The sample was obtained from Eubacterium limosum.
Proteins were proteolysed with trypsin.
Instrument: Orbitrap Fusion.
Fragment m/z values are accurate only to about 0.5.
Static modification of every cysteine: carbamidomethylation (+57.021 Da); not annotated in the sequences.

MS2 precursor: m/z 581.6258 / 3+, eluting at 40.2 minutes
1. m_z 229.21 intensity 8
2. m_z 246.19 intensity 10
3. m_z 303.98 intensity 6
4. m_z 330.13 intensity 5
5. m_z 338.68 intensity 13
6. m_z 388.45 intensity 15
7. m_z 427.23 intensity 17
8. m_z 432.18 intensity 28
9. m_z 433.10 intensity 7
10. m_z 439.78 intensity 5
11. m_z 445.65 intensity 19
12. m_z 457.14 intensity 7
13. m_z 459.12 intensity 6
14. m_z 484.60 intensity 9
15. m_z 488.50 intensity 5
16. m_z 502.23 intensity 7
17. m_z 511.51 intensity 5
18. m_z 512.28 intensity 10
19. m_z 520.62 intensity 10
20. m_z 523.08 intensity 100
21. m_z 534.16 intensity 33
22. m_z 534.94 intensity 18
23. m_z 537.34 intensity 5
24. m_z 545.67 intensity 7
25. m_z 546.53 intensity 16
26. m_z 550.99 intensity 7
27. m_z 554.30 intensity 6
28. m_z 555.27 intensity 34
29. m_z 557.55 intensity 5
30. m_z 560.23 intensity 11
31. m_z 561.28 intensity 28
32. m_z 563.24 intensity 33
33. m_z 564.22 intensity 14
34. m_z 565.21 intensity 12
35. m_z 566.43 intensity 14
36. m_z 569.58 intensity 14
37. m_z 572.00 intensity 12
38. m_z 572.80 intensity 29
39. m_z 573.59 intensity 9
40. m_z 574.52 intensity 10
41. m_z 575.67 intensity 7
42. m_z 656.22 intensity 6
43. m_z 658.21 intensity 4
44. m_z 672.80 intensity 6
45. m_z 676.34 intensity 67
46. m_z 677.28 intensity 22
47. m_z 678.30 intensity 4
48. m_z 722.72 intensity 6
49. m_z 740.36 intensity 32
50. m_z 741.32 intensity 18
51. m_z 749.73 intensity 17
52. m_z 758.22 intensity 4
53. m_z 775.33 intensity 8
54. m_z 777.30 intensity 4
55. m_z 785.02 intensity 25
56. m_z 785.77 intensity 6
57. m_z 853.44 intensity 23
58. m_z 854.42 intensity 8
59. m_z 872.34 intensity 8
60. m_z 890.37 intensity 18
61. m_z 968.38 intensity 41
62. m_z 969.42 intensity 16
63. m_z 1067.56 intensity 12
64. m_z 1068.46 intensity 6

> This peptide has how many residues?
A total of 15 residues.

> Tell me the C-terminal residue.
Arginine, symbol R.

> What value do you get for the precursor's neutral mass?
1741.856 Da, obtained as 3 × (m/z − 1.00728).

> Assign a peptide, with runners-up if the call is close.
APTLEDILDVDEWAR - secure, 99%

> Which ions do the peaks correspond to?
246.19 is y2; 338.68 is y5++; 388.45 is y6++; 427.23 is b8++; 432.18 is y3; 433.10 is y3 13C; 445.65 is y7++; 484.60 is b9++; 502.23 is y8++; 512.28 is b5; 534.16 is b10++; 561.28 is y4; 656.22 is b12++; 658.21 is y5-H2O; 676.34 is y5; 677.28 is y5 13C; 740.36 is b7; 741.32 is b7 13C; 775.33 is y6; 785.02 is b14++; 853.44 is b8; 854.42 is b8 13C; 872.34 is y7-H2O; 890.37 is y7; 968.38 is b9; 969.42 is b9 13C; 1067.56 is b10; 1068.46 is b10 13C

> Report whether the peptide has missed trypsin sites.
No site was missed.

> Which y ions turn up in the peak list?
y2, y3, y4, y5, y6, y7 and y8.